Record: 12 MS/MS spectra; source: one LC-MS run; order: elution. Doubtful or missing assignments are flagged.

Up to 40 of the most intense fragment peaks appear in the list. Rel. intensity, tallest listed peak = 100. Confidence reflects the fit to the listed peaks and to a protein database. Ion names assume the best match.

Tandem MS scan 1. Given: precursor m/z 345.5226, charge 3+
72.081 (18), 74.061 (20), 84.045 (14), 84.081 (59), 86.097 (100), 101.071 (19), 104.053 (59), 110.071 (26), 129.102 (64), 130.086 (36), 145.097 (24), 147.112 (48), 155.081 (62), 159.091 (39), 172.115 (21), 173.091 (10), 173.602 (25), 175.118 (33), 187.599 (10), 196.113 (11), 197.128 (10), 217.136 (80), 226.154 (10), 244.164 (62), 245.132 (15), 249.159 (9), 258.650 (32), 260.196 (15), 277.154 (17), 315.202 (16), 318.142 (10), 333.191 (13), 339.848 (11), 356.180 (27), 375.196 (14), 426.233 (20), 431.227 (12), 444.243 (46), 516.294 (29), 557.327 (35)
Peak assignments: no ion series assigned
Sequence: none found
Neutral mass: 1033.546 Da

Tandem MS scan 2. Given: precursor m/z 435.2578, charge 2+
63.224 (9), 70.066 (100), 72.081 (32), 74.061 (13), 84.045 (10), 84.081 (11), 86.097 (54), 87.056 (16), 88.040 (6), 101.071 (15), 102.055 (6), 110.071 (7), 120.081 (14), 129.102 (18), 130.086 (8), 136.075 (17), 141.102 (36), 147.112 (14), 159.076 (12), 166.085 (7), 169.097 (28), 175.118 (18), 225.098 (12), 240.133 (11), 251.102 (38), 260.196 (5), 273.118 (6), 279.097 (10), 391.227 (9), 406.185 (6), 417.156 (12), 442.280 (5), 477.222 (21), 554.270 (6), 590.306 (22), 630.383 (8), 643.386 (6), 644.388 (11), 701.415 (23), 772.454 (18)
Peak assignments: 147.112 is y(1), 260.196 is y(2), 630.383 is y(5), 701.415 is y(6), 772.454 is y(7), 169.097 is b(2), 240.133 is b(3), 129.102 is y(1)-18, 130.086 is y(1)-17, 141.102 is a(2), 70.066 is imm P, 84.045 is imm E-18, 84.081 is imm K-17, 86.097 is imm L/I, 101.071 is imm Q, 102.055 is imm E
Sequence: PAAIEQLK (confidence 98%)
PTMs: none
Matched intensity: 54%
Cleavages seen: 5 of 7
Neutral mass: 868.501 Da
Residues the ladder does not order: I4-Q6

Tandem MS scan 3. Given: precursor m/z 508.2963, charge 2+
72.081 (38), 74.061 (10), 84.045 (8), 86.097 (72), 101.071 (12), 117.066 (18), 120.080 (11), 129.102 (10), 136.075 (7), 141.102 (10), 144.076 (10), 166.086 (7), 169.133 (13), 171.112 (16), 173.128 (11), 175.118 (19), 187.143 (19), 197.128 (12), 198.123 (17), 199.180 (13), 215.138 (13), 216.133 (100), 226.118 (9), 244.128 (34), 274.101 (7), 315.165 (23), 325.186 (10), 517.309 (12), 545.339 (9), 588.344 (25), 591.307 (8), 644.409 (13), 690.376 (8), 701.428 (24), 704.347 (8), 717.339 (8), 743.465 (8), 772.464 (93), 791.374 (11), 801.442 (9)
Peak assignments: 175.118 is y(1), 517.309 is y(4), 588.344 is y(5), 701.428 is y(6), 772.464 is y(7), 244.128 is b(2), 315.165 is b(3), 226.118 is b(2)-18, 117.066 is a(1), 216.133 is a(2), 171.112 is internal VA, 72.081 is imm V, 74.061 is imm T, 84.045 is imm Q-17, 86.097 is imm L/I, 101.071 is imm Q
Sequence: [+57.0215]-SVALATQLR (confidence 70%)
Neutral mass: 1014.578 Da

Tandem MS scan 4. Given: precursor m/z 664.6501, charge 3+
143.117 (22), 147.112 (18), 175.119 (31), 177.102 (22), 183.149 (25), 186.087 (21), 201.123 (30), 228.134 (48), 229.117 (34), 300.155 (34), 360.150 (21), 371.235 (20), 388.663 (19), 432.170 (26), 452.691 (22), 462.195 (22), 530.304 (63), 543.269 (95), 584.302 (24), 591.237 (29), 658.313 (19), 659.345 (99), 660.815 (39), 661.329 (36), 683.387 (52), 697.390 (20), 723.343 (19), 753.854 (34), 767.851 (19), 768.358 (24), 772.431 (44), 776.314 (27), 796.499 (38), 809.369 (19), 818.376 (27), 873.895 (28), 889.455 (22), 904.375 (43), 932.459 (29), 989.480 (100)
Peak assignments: 175.119 is y(1), 530.304 is y(5), 659.345 is y(6), 772.431 is y(7), 932.459 is y(8), 989.480 is y(9), 462.195 is b(3), 591.237 is b(4), 776.314 is b(6), 904.375 is b(7), 177.102 is a(1), 300.155 is internal IEG
Sequence: [+57.0215]-FEQEGQQVGC[+57.0215]IEGANLR (confidence 20%); FE[+57.0215]QEGQQVGC[+57.0215]IEGANLR (confidence 15%)
The fragments leave the site open.
Neutral mass: 1990.928 Da

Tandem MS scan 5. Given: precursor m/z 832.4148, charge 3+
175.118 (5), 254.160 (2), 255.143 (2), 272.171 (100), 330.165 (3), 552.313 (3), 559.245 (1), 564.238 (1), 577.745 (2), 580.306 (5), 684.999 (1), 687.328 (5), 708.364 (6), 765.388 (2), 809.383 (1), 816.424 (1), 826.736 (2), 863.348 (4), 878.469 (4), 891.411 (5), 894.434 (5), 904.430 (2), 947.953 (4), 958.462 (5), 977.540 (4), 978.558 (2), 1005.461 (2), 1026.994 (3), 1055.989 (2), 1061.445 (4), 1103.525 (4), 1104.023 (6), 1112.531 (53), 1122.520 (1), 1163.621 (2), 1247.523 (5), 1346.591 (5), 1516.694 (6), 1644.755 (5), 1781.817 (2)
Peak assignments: no ion series assigned
Sequence: unidentified
Neutral mass: 2494.223 Da

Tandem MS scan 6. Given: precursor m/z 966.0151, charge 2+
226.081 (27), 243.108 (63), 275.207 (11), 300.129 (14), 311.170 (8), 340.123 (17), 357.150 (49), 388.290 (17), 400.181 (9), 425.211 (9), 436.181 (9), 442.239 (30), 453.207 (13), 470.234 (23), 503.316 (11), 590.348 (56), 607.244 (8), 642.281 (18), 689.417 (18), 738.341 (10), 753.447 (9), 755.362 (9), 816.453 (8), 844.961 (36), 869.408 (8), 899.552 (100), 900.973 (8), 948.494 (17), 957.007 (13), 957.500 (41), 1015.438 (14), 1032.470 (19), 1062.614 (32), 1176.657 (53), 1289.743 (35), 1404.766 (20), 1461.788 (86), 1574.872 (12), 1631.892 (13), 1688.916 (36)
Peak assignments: no ion series assigned
Sequence: not identified
Neutral mass: 1930.016 Da

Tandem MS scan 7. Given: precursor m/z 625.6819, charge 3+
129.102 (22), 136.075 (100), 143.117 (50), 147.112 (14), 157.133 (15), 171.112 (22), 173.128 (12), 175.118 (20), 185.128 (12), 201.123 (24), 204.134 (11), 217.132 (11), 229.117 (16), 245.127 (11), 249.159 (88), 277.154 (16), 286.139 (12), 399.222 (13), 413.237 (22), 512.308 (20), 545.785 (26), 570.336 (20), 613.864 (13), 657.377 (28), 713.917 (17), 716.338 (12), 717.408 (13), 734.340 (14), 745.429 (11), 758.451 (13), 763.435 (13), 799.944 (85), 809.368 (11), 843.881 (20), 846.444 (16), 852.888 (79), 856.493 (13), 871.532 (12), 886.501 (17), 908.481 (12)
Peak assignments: 147.112 is y(1), 758.451 is y(6), 871.532 is y(7), 613.864 is y(11)(2+), 657.377 is y(12)(2+), 713.917 is y(13)(2+), 799.944 is y(15)(2+), 856.493 is y(16)(2+), 277.154 is b(2), 129.102 is y(1)-18, 249.159 is a(2), 143.117 is internal LG-28, 157.133 is internal IA-28, 171.112 is internal LG, 173.128 is internal LS-28, 185.128 is internal IA, 201.123 is internal LS, 229.117 is internal DL, 286.139 is internal LGD, 399.222 is internal LGDL, 136.075 is imm Y
Sequence: YLGDLSGGQILK[+57.0215]NIAQK (confidence 65%)
Neutral mass: 1874.024 Da

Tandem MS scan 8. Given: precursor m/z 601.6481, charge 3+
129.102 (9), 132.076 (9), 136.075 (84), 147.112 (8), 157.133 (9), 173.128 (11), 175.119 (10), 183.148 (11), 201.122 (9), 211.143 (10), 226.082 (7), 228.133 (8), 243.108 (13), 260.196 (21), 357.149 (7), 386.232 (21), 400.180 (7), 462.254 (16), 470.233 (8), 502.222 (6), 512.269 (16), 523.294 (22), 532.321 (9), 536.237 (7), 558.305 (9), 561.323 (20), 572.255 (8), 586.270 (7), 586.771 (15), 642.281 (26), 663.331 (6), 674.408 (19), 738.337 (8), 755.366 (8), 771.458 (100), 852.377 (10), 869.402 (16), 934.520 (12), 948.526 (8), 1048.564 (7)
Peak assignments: no ion series assigned
Sequence: unknown
Neutral mass: 1801.922 Da

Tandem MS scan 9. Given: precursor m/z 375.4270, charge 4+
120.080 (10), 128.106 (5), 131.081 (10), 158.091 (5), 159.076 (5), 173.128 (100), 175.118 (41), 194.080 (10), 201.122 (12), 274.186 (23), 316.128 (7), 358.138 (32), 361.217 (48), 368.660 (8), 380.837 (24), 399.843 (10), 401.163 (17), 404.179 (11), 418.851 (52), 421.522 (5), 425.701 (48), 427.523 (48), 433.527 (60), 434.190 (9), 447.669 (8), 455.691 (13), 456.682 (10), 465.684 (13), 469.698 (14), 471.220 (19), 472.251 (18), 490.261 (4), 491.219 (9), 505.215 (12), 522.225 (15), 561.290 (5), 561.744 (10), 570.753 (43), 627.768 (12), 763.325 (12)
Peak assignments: 175.118 is y(1), 274.186 is y(2), 465.684 is y(8)(2+), 522.225 is y(9)(2+), 570.753 is y(10)(2+), 201.122 is b(2), 158.091 is y(1)-17, 456.682 is y(8)-18(2+), 561.744 is y(10)-18(2+), 173.128 is a(2)
Sequence: SLGTPLEAM[+15.9949]AEAVR plus a calcium ion in place of two protons (+37.947 Da), site not determined (confidence 40%)
Neutral mass: 1497.679 Da

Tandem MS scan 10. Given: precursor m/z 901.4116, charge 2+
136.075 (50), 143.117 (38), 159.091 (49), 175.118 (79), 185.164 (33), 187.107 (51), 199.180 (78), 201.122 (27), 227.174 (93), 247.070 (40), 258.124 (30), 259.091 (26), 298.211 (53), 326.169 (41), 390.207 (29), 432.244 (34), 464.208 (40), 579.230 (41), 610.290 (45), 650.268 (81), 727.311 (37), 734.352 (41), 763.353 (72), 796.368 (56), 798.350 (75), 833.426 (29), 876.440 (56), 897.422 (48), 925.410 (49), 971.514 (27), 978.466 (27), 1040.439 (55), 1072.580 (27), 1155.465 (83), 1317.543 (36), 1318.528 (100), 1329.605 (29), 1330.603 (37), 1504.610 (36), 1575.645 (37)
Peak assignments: 175.118 is y(1), 390.207 is y(3), 610.290 is y(5), 796.368 is y(6), 925.410 is y(7), 1040.439 is y(8), 1155.465 is y(9), 1318.528 is y(10), 1504.610 is y(11), 1575.645 is y(12), 227.174 is b(2), 298.211 is b(3), 199.180 is a(2), 258.124 is internal AW, 136.075 is imm Y, 159.091 is imm W
Sequence: ILAWYDN[+0.9840]EWGYSQR (confidence 99%)
PTMs: deamidation on N7
Matched intensity: 48%
Cleavages seen: 10 of 13
Neutral mass: 1800.809 Da
Residues the ladder does not order: G10-Y11, S12-Q13

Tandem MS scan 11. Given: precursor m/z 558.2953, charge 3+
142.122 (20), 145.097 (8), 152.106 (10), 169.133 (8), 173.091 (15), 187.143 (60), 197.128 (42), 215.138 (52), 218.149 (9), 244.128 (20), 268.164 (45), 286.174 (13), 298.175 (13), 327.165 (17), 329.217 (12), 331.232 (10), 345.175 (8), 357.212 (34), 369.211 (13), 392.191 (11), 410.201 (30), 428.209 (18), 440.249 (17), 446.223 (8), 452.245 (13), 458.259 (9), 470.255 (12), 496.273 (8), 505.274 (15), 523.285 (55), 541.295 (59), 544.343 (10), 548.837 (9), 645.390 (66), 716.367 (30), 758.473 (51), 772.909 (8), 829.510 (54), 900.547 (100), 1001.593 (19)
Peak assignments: 716.367 is y(12)(2+), 772.909 is y(13)(2+)
Sequence: GAIDQ[+0.9840]LSALKEEIER (confidence 45%); AGIGC[+57.0215]VNSAADAVRRR (confidence 15%)
Another sequence also explains some of the peaks.
Neutral mass: 1671.864 Da

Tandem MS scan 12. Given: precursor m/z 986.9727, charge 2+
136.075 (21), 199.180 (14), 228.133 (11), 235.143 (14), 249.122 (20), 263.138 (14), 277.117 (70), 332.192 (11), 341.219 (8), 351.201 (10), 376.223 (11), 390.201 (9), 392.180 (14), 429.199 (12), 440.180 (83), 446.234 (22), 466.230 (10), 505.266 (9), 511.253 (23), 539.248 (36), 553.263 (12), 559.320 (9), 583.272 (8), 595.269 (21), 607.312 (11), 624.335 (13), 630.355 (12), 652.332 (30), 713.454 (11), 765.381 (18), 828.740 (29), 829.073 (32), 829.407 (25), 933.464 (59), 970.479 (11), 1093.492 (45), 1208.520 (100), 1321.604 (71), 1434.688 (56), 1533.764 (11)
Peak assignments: no ion series assigned
Sequence: not identified
Neutral mass: 1971.931 Da

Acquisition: For digestion, trypsin was used. Setup: Q Exactive, HCD.